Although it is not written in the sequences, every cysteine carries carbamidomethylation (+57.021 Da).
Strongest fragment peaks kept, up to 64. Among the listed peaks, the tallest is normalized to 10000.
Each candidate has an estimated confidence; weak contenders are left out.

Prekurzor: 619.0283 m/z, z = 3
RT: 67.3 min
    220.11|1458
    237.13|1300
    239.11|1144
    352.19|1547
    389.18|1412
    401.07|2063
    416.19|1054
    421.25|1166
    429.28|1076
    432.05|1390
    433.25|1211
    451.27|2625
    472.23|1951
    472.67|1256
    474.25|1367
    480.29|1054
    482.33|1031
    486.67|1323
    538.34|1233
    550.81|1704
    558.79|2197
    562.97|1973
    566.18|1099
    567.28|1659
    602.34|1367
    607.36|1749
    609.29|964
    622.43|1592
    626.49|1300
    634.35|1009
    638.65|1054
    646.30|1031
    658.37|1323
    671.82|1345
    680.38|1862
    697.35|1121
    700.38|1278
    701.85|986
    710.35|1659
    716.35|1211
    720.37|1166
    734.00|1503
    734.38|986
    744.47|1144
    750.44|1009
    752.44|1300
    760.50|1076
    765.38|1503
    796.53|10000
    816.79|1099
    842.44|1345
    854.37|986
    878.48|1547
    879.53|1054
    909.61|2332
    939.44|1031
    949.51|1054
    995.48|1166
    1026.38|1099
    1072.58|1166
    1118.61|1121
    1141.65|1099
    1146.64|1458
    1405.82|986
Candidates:
  THIVGSDVHLGILGPVIK | 90%
Monoisotopic mass: 1854.0727 Da | Error: -5.2 ppm | Bonds covered: 8 of 17 | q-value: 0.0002 | Observed mass: 1854.063 Da
Interpreted peaks:
    220.11|1458 "unknown"
    237.13|1300 "unknown"
    239.11|1144 "b2"
    352.19|1547 "b3"
    389.18|1412 "unknown"
    401.07|2063 "unknown"
    416.19|1054 "unknown"
    421.25|1166 "HLGI internal"
    429.28|1076 "unknown"
    432.05|1390 "unknown"
    433.25|1211 "b4-H2O"
    451.27|2625 "b4"
    472.23|1951 "unknown"
    472.67|1256 "unknown"
    474.25|1367 "unknown"
    480.29|1054 "unknown"
    482.33|1031 "unknown"
    486.67|1323 "unknown"
    538.34|1233 "unknown"
    550.81|1704 "unknown"
    558.79|2197 "b11 2+"
    562.97|1973 "unknown"
    566.18|1099 "unknown"
    567.28|1659 "unknown"
    602.34|1367 "unknown"
    607.36|1749 "unknown"
    609.29|964 "unknown"
    622.43|1592 "unknown"
    626.49|1300 "unknown"
    634.35|1009 "unknown"
    638.65|1054 "unknown"
    646.30|1031 "unknown"
    658.37|1323 "unknown"
    671.82|1345 "unknown"
    680.38|1862 "unknown"
    697.35|1121 "unknown"
    700.38|1278 "b14 2+"
    701.85|986 "unknown"
    710.35|1659 "b7"
    716.35|1211 "unknown"
    720.37|1166 "unknown"
    734.00|1503 "unknown"
    734.38|986 "unknown"
    744.47|1144 "unknown"
    750.44|1009 "unknown"
    752.44|1300 "y15 2+"
    760.50|1076 "unknown"
    765.38|1503 "unknown"
    796.53|10000 "y8"
    816.79|1099 "unknown"
    842.44|1345 "unknown"
    854.37|986 "unknown"
    878.48|1547 "unknown"
    879.53|1054 "unknown"
    909.61|2332 "y9"
    939.44|1031 "unknown"
    949.51|1054 "unknown"
    995.48|1166 "unknown"
    1026.38|1099 "unknown"
    1072.58|1166 "unknown"
    1118.61|1121 "unknown"
    1141.65|1099 "unknown"
    1146.64|1458 "unknown"
    1405.82|986 "unknown"

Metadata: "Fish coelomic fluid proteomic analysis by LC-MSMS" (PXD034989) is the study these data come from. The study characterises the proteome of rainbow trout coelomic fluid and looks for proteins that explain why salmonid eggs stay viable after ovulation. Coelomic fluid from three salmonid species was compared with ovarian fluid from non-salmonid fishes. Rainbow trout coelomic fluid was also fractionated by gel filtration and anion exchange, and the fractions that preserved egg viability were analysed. Proteins were proteolysed with trypsin. Instrument for these spectra: timsTOF Pro.